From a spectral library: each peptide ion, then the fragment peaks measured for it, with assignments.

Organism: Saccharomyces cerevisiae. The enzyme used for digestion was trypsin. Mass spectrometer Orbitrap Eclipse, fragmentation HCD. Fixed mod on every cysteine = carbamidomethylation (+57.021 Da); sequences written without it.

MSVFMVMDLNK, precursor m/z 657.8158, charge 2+
159.112 6
173.127 62
175.118 4
181.626 5
181.645 5
191.084 21 a2
201.068 30 b2-H2O
201.123 14
203.119 7 int MV-CO
219.079 32 b2
219.148 30 int VF-CO
226.118 6
231.116 6 int MV
244.091 5
244.129 4 y2-NH3
247.143 21 int VF
249.159 7
251.121 5 int FM-CO
261.155 24 y2
279.115 12 int FM
300.137 65 b3-H2O
316.164 4 int SVF-H2O
318.147 20 b3
334.175 10 int SVF
356.163 4
374.238 16 y3
378.184 10 int VFM
395.226 5
437.218 7 a4
447.205 11 b4-H2O
459.229 5 int VMDL
465.215 8 b4
477.181 7 int MVMD
484.327 5
485.326 16
489.265 23 y4
511.256 5
603.283 5 y5-NH3
620.305 47 y5
624.245 6
661.398 5
719.374 58 y6
737.335 5
767.387 5
768.397 7
770.408 7
771.409 11
827.400 5
850.227 4
850.414 84 y7
869.469 4
870.477 7
894.951 4
953.468 6
954.469 14
997.481 100 y8
997.717 5
1056.530 5
1067.556 11
1083.596 4
1096.548 26 y9
1112.557 9
1113.560 53
1183.585 28 y10
Estimated probability: 99%

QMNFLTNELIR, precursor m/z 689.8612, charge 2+
167.081 18
175.118 29 y1
181.629 15
184.107 18
214.101 8
215.138 13
232.111 19 a2
242.095 14 b2-H2O
243.079 12 b2-NH3
260.106 12 b2
265.118 42
283.143 10
288.201 14 y2
293.112 53
319.121 40
347.117 33
357.122 50 b3-NH3
359.239 9
401.287 9 y3
408.185 10
422.155 34
428.285 14
460.200 20
476.196 18
487.298 9
504.193 15 b4-NH3
535.236 10
545.317 11
552.239 10
572.351 45
611.330 11
644.371 22 y5
648.311 15
660.866 18
666.282 14
672.339 12
680.855 77 precursor-H2O++
685.433 22
702.389 20
719.351 14
745.419 100 y6
760.924 18
765.352 43
772.466 64
773.450 47
820.414 33
843.502 77
858.502 78 y7
878.434 17
891.479 18
920.493 51
949.438 20
956.587 34
1005.567 33 y8
1006.529 22
1033.572 40
1062.524 14
1085.626 43
1093.547 8
1102.583 8 y9-NH3
1119.610 78 y9
1221.647 12
1250.662 8 y10
1261.626 9
Estimated probability: 99%